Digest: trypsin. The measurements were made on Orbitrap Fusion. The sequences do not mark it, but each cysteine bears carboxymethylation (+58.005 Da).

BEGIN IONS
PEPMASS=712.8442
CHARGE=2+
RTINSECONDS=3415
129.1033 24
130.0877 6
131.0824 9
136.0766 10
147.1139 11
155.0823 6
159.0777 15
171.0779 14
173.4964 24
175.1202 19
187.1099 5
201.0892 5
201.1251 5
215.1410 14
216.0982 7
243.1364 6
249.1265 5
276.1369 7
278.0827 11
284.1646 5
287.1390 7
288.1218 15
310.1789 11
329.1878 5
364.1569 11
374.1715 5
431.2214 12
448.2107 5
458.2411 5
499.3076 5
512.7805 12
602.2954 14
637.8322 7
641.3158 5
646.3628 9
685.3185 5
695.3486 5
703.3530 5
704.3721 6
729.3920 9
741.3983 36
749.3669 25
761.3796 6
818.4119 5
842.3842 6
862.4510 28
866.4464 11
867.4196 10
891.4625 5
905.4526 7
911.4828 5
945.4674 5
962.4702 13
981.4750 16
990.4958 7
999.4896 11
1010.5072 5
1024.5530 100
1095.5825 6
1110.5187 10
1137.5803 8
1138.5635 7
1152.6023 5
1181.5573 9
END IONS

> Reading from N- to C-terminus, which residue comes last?
K, lysine.

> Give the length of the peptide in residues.
Peptide length = 13 residues.

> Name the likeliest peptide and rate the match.
SAEFQLFSSSHGK (99%)

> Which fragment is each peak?
862.4510 [y8]; 749.3669 [y7]; 129.1033 [y1-H2O]; 288.1218 [b3]; 159.0777 [b2]; 602.2954 [y6]; 147.1139 [y1]; 131.0824 [a2]; 1137.5803 [y10]; 130.0877 [y1-NH3]; 187.1099 [y2-NH3]

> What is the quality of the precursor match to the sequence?
The m/z calculates to 712.8439, so the error is +0.5 ppm.

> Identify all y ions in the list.
y1, y6, y7, y8 and y10.